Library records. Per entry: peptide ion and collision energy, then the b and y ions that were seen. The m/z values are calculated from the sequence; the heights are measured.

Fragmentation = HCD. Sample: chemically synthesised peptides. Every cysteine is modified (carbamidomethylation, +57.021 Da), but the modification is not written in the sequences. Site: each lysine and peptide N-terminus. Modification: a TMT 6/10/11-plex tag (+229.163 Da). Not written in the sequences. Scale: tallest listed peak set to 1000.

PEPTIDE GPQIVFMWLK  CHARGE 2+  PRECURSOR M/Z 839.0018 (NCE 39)
287.192 ... 560 b1
376.276 ... 1000 y1
384.244 ... 50 b2
489.360 ... 540 y2
512.303 ... 720 b3
625.387 ... 870 b4
675.439 ... 540 y3
724.456 ... 830 b5
806.480 ... 380 y4
871.524 ... 660 b6
953.548 ... 470 y5
1002.564 ... 490 b7
1052.616 ... 310 y6
1165.700 ... 90 y7
1188.644 ... 190 b8
1301.728 ... 80 b9
1390.812 ... 60 y9

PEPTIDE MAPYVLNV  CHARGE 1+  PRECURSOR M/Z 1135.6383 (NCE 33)
232.129 ... 30 y2
345.213 ... 20 y3
361.211 ... 540 b1
432.248 ... 1000 b2
529.301 ... 100 b3
692.364 ... 640 b4
704.398 ... 90 y6
775.435 ... 30 y7
791.432 ... 680 b5
904.516 ... 310 b6
1018.559 ... 150 b7

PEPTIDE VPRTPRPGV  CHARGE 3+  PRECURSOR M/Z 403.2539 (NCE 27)
118.086 ... 99 y1
263.161 ... 113 y5++
272.160 ... 437 y3
291.700 ... 690 b3++
313.685 ... 42 y6++
329.239 ... 465 b1
342.224 ... 197 b4++
428.262 ... 70 y4
440.262 ... 127 y8++
468.801 ... 225 b6++
525.314 ... 1000 y5
626.362 ... 423 y6

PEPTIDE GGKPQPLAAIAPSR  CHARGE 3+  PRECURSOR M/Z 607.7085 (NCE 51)
175.119 ... 530 y1
262.151 ... 40 y2
287.192 ... 160 b1
344.213 ... 240 b2
351.239 ... 350 b3++
359.204 ... 270 y3
399.766 ... 50 b4++
430.241 ... 220 y4
463.795 ... 1000 b5++
512.321 ... 100 b6++
568.863 ... 300 b7++
604.382 ... 120 b8++
614.362 ... 120 y6
639.900 ... 30 b9++
685.399 ... 150 y7
701.471 ... 80 b3
798.483 ... 70 y8
895.536 ... 140 y9
926.582 ... 40 b5
1023.595 ... 20 y10
1120.647 ... 80 y11

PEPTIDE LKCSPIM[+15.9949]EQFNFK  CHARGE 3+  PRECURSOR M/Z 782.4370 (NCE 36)
343.254 ... 140 b1
350.760 ... 80 b2++
376.276 ... 650 y1
430.775 ... 150 b3++
474.291 ... 810 b4++
522.817 ... 110 b5++
523.344 ... 590 y2
579.359 ... 1000 b6++
637.387 ... 820 y3
652.877 ... 260 b7++
700.512 ... 100 b2
717.398 ... 250 b8++
781.428 ... 240 b9++
784.456 ... 790 y4
854.962 ... 50 b10++
860.543 ... 100 b3
911.983 ... 50 b11++
912.514 ... 360 y5
947.575 ... 240 b4
985.518 ... 30 b12++
1041.557 ... 330 y6
1044.628 ... 30 b5
1157.712 ... 190 b6
1188.592 ... 80 y7
1398.729 ... 30 y9
1433.790 ... 30 b8